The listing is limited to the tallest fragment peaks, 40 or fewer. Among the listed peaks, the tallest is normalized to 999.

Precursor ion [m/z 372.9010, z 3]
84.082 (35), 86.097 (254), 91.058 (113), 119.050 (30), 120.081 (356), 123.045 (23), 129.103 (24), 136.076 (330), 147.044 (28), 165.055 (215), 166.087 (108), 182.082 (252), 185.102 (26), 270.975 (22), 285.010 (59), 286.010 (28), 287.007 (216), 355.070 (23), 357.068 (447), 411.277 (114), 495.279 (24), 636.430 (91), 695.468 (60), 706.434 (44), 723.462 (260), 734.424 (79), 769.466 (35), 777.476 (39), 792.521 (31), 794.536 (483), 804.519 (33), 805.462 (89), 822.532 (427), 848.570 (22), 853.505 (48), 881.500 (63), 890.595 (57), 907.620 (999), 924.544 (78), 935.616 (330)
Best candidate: RIIPRSVLY, near certain, 99%
Chemical formula: C52H89N15O12; From protein: Nucleosome assembly protein 1-like 1 (NAP1L1, P55209); Protein's organism: Homo sapiens; Neutral mass: 1115.681 Da
Peak annotations: 86.097: imm L/I, 136.076: imm Y, 182.082: y1, 636.430: b5, 695.468: a6, 706.434: b6-NH3, 723.462: b6, 734.424: y6, 794.536: a7, 804.519: b7-H2O, 822.532: b7, 907.620: a8, 935.616: b8

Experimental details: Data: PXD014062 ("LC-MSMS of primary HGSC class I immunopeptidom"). Source organism: Homo sapiens. Tumor homogenized in CHAPS lysis buffer; MHC class I peptides immunoprecipitated with W6/32 antibody beads, dried; nano-LC C18 56-min gradient on Q Exactive HF, data-dependent top-20 MS/MS. Sample details: material: ovarian tumor tissue; clinical group: high-grade serous ovarian carcinoma; extract: MHC class I immunoprecipitated peptides (W6/32). Was there a digestion step? No, the peptides were measured without protease treatment. The mass spectrometer used for acquisition was Q Exactive HF.